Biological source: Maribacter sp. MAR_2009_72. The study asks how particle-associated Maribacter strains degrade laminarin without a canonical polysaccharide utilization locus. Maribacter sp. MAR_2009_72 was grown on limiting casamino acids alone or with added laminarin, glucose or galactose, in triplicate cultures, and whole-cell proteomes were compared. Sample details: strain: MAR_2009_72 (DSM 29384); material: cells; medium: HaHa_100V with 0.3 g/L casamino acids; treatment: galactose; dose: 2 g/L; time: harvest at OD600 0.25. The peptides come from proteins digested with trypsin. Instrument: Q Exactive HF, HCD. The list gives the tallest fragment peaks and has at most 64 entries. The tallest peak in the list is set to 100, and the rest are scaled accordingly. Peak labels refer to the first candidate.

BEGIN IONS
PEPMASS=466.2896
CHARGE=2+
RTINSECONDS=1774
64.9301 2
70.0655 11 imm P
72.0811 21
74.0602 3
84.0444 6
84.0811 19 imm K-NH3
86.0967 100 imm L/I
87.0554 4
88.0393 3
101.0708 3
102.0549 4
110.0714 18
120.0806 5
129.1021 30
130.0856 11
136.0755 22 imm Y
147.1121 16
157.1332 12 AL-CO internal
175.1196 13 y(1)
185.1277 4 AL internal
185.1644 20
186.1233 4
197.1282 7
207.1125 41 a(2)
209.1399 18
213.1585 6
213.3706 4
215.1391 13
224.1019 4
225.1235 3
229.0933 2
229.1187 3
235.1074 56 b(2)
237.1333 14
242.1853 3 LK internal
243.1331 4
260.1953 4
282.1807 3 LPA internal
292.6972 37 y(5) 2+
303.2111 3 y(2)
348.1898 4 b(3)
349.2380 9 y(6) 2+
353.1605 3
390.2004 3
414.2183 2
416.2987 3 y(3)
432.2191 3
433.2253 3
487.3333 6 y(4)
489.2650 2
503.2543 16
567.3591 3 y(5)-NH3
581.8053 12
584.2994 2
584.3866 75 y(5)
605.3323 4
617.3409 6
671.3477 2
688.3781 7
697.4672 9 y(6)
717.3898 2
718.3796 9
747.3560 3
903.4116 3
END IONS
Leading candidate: AYLPALKR
Posterior probability: 0.99
Molecular formula: C44H74N12O10; Monoisotopic mass: 930.5651 Da; Mass error: -0.5 ppm; Bond coverage: 6 of 7; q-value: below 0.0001; Observed mass: 930.565 Da; Residues the ladder does not order: A1-Y2